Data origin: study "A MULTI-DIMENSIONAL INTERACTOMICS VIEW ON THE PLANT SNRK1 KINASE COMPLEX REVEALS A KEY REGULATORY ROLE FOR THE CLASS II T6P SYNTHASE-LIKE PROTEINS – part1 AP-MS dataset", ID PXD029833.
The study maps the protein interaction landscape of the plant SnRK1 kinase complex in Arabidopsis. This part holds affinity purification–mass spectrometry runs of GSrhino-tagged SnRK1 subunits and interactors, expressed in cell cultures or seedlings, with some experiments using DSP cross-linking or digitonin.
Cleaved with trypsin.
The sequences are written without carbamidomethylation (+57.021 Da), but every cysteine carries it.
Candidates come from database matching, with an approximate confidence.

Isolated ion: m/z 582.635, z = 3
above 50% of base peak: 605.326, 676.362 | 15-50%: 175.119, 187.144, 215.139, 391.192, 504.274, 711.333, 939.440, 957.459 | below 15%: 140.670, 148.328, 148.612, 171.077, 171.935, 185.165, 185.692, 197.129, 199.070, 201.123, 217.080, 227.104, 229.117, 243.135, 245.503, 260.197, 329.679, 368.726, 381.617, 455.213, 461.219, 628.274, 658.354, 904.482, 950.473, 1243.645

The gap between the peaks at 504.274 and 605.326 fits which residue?
The two peaks differ by 101.052; this matches threonine (T), residue mass 101.048.

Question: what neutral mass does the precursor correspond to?
1744.883 Da, obtained as 3 × (m/z − 1.00728).

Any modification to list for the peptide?
No, none to report.

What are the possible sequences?
  ESGTKPEIDLATITDR: very strong, 99%

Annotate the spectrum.
m/z 175.119: y1
m/z 187.144: int TI-28
m/z 197.129: int TI-18
m/z 199.070: b2-18
m/z 201.123: int ID-28
m/z 215.139: int TI
m/z 217.080: b2
m/z 227.104: int PE
m/z 229.117: int ID
m/z 243.135: int EI
m/z 329.679: y6-18^2+
m/z 391.192: y3
m/z 455.213: int PEID
m/z 504.274: y4
m/z 605.326: y5
m/z 658.354: y6-18
m/z 676.362: y6
m/z 711.333: b7-18
m/z 904.482: y8
m/z 939.440: b9-18
m/z 957.459: b9
m/z 1243.645: y11

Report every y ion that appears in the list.
y1, y3, y4, y5, y6, y8 and y11.

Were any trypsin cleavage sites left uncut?
Zero missed sites.

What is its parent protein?
Protein GID8 homolog (GID8, Q84WK5), residues 67 to 82; the same sequence is also encoded elsewhere (other genes: 4).